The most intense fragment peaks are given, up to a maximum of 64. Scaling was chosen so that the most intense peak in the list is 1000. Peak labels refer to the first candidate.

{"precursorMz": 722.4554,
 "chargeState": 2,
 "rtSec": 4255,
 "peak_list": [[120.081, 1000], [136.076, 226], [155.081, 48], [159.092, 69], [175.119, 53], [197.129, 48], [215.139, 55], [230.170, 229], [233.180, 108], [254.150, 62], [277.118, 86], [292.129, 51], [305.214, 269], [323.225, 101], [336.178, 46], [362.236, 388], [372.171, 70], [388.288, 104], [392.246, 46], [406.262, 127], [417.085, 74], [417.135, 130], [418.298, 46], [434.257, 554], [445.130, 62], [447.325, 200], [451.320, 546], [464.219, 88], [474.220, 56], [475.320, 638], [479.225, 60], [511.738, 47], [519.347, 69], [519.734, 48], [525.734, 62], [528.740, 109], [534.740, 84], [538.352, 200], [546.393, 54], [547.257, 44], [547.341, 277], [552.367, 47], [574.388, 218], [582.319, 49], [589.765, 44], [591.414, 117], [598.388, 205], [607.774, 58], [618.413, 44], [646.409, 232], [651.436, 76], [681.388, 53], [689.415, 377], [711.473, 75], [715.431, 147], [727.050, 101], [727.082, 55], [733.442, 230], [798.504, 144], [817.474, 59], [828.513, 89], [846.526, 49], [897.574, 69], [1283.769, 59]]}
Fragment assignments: imm. F at 120.081; intact tag at 305.214; a1 at 406.262; b1 at 434.257; y1 at 451.320; a2 at 519.347; b2 at 547.341; y2 at 598.388; a3 at 618.413; b3 at 646.409; y3 at 711.473; b4-H2O at 715.431; b4 at 733.442; y4 at 798.504; b5-H2O at 828.513; b5 at 846.526; y5 at 897.574
Possible peptides:
  [TMTpro]-EIVSIFK[TMTpro] (0.99)
Modified residues: a TMTpro tag on the N-terminus and a TMTpro tag on K7; Theoretical neutral mass: 1442.8994 Da; Precursor mass error: -2.2 ppm; Bonds covered: 6 of 6; Protein match: GPI ethanolamine phosphate transferase 1 (Pign, A6JST6); Location: 240-246; Taxon: Rattus norvegicus; Stretches of unproven order: none

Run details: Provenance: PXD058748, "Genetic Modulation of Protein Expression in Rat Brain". The origin of the sample is Rattus norvegicus. The sample: material: whole brain. The sample was digested using trypsin. Tandem mass spectra were obtained on Orbitrap Fusion by means of HCD fragmentation.